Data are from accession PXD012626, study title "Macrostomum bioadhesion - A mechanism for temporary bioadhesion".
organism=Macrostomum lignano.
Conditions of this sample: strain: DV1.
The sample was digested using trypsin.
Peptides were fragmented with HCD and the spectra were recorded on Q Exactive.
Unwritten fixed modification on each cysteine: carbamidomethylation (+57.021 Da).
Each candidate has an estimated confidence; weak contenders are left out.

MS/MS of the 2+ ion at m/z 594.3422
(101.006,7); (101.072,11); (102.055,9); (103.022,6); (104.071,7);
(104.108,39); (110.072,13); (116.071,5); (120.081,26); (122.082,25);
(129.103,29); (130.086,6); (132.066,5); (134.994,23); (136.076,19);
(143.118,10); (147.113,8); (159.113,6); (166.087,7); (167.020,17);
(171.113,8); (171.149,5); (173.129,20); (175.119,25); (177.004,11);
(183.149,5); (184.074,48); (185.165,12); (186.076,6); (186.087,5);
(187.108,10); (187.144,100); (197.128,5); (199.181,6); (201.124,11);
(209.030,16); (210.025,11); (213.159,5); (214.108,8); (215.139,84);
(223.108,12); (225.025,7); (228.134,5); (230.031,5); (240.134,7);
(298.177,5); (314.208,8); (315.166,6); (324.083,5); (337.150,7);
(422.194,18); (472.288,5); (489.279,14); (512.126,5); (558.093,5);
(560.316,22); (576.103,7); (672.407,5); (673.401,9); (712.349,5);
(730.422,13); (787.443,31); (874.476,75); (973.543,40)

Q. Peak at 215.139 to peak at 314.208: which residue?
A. A difference of 99.069 is observed; it matches valine (V), residue mass 99.068.

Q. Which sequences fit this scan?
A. TLVSGGLAGAVSR
Estimated probability: 0.99
Could also be: -

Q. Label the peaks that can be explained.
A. [(175.119, "y1 +R"), (489.279, "y5"), (560.316, "y6 +A"), (673.401, "y7 +L"), (730.422, "y8 +G"), (787.443, "y9 +G"), (874.476, "y10 +S"), (973.543, "y11 +V"), (215.139, "b2 +TL"), (314.208, "b3 +V"), (197.128, "b2-18"), (187.144, "a2"), (143.118, "internal-GL-28"), (159.113, "internal-VS-28"), (171.113, "internal-GL"), (185.165, "internal-LV-28"), (187.108, "internal-VS"), (213.159, "internal-LV"), (228.134, "internal-GGL"), (315.166, "internal-SGGL")]